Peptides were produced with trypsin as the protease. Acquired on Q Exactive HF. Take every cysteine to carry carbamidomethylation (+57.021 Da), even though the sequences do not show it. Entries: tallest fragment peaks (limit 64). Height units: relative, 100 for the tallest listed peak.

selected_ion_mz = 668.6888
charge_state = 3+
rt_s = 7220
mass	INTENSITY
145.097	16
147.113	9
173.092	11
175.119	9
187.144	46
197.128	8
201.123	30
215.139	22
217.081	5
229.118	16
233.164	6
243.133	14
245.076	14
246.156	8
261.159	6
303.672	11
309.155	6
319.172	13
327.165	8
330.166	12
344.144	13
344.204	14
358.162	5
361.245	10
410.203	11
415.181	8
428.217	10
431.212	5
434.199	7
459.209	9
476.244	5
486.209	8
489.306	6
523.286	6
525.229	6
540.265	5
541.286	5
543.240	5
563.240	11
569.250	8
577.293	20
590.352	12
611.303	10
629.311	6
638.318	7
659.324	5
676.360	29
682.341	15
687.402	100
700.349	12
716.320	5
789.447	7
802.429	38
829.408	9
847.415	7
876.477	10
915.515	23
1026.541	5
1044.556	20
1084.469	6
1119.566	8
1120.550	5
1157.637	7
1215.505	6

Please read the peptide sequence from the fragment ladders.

The precursor, m/z 668.6888 with charge state 3+, has neutral mass 2003.045 Da.

y ions: C-terminus first, starting mass water plus a proton (19.018):
y1 147.113: +128.095 = K
y3 361.245: +214.132 = a mass that would fit L/I + T
y4 489.306: +128.061 = Q
y5 590.352: +101.046 = T
y6 687.402: +97.050 = P
y7 802.429: +115.027 = D
y8 915.515: +113.086 = L/I
y9 1044.556: +129.041 = E
y10 1157.637: +113.081 = L/I
Step from the last y ion to MH+: 846.41 = a stretch that the mass alone does not identify

For the b series, read from the N-terminus and start from a proton (1.007):
b2 215.139: +214.132 = a mass that would fit L/I + T
b3 330.166: +115.027 = D
b4 459.209: +129.043 = E
b6 629.311: +170.102 = a mass that would fit A + V, or G + L/I
b7 700.349: +71.038 = A
b8 847.415: +147.066 = F

Together the steps give [214.132]DE[170.102]AFLELDPTQ[214.132]K, with each open stretch written as its mass. Mass does not tell L from I, so L stands for either.

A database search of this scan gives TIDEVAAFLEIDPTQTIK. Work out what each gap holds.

The gap of 214.132 is TI, calculated 214.132.
The gap of 170.102 is VA, calculated 170.106.
The gap of 214.132 is TI, calculated 214.132.
Total: 2003.046 Da calculated, 2003.045 Da from the precursor.

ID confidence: 99%
Annotated peaks: 147.113: y_1, 361.245: y_3, 489.306: y_4, 590.352: y_5, 687.402: y_6, 344.204: y_6^2, 802.429: y_7, 915.515: y_8, 1044.556: y_9, 1157.637: y_10, 215.139: b_2, 330.166: b_3, 459.209: b_4, 629.311: b_6, 700.349: b_7, 847.415: b_8, 1026.541: y_9-H2O, 197.128: b_2-H2O, 540.265: b_5-H2O, 611.303: b_6-H2O, 682.341: b_7-H2O, 829.408: b_8-H2O, 187.144: a_2, 431.212: a_4, 201.123: internal ID-CO, 217.081: internal DE-CO, 229.118: internal ID, 233.164: internal FL-CO, 243.133: internal LE, 245.076: internal DE, 261.159: internal FL, 309.155: internal PTQ-H2O, 327.165: internal PTQ, 344.144: internal DEV, 358.162: internal IDE, 415.181: internal DEVA, 428.217: internal PTQT
Probable second peptide in the scan: TALSDIEVIHKDVEGAFYHMNYMLEDGSR/5 at m/z 668.92, with 173.092: b_2, 175.119: y_1, 319.172: y_3, 434.199: y_4, 563.240: y_5, 1084.469: y_9, 1215.505: y_10